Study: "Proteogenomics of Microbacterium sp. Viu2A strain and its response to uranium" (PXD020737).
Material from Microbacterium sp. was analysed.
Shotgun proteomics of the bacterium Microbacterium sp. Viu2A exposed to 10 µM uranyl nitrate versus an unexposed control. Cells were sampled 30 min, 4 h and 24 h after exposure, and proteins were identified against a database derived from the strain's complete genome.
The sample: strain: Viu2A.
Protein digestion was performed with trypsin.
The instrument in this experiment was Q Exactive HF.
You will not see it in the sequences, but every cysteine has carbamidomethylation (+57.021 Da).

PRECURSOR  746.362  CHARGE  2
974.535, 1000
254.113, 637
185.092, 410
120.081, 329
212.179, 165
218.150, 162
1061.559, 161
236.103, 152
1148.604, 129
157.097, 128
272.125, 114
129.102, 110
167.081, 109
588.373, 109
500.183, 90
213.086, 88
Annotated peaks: 218.150: y2, 588.373: y6, 974.535: y10, 1061.559: y11, 1148.604: y12, 129.102: y1-H2O, 500.183: b5-H2O, 157.097: PS-CO internal, 167.081: PS-H2O internal, 185.092: PS internal, 213.086: DP internal, 254.113: PSS-H2O internal, 272.125: PSS internal
ID: MDPSSPSAMASLVAK
Match probability: 90%
PTMs: none; Cleavages seen: 5 of 14; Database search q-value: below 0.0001; Precursor neutral mass: 1490.709 Da; Residues whose order the peaks leave open: M1-P3, P6-M9, A10-V13, A14-K15